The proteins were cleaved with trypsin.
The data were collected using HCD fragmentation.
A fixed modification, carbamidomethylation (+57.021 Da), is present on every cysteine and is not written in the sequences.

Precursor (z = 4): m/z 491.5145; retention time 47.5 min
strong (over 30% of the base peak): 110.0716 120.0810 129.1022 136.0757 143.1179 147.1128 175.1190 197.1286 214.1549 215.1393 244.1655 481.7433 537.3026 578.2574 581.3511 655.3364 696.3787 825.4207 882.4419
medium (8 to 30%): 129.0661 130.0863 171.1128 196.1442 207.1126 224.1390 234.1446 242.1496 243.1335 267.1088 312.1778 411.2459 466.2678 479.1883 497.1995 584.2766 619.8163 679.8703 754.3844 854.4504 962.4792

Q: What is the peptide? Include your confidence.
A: QILEAVAYLHEN(deam)GIVHR
Match confidence: very high

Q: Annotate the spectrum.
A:
  175.12 y1
  481.74 y8++
  136.08 Imm-Y
  110.07 Imm-H
  581.35 y5
  825.42 y7
  696.38 y6
  215.14 internal LE-CO
  537.30 b5-H2O
  214.15 a2
  143.12 internal AV-CO
  655.34 y11++
  962.48 y8
  411.25 y3
  243.13 internal LE
  312.18 y2
  171.11 internal AV
  466.27 b4-H2O
  242.15 b2
  224.14 b2-H2O
  267.11 internal HE
  619.82 y10++